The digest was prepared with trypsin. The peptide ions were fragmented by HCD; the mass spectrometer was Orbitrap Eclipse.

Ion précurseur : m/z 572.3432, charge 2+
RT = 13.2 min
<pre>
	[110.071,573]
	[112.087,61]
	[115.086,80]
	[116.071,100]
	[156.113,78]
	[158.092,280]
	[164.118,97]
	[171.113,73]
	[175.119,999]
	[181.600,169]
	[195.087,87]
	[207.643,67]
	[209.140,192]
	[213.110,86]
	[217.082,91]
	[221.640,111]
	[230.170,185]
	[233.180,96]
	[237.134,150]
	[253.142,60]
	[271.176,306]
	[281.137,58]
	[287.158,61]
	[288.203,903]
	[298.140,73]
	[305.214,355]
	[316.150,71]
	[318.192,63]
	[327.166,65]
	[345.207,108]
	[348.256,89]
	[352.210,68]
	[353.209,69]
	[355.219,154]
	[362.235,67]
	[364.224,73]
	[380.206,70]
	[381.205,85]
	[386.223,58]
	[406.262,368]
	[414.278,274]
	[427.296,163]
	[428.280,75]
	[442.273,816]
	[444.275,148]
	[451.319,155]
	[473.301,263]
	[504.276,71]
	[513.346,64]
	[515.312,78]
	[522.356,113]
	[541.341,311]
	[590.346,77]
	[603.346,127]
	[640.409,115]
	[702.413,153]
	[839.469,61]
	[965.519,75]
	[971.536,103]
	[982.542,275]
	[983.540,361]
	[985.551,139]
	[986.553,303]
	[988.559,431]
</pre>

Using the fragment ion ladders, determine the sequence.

The precursor, m/z 572.3432 with charge state 2+, has neutral mass 1142.672 Da.

y series (read from the C-terminus; start 19.018, water plus a proton):
y1 175.119: +156.101 = R
y2 288.203: +113.084 = L/I
y4 504.276: +216.073 = perhaps D + T, or E + S (order unknown)
y5 603.346: +99.070 = V
y6 702.413: +99.067 = V
Mass difference, last y ion to MH+: 441.27 = H with the terminal +304.21

Reading from the N-terminal end, the b series starts at a proton (1.007):
b1 442.273: +441.266 = H with the terminal +304.21
b2 541.341: +99.068 = V
b3 640.409: +99.068 = V

What the steps support is (+304.21)-HVV<216.073>LR; they leave the rest open. L is written for L/I.

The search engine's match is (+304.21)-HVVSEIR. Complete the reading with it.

SE weighs 216.075, for the gap of 216.073.
The peptide's calculated mass is 1142.673 Da.

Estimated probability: 99%
Fragment assignments:
| m/z | ion |
|---|---|
| 175.119 | y1 |
| 288.203 | y2 |
| 442.273 | b1 |
| 110.071 | imm(H) |
| 305.214 | whole tag |
| 541.341 | b2 |
| 271.176 | y2-NH3 |
| 158.092 | y1-NH3 |
| 414.278 | a1 |
| 355.219 | b4-H2O²⁺ |
| 702.413 | y6 |
| 603.346 | y5 |
| 640.409 | b3 |
| 217.082 | internal SE |
| 298.140 | internal VSE-H2O |
| 364.224 | b4²⁺ |
| 504.276 | y4 |
| 316.150 | internal VSE |
| 513.346 | a2 |
| 112.087 | imm(R-NH3) |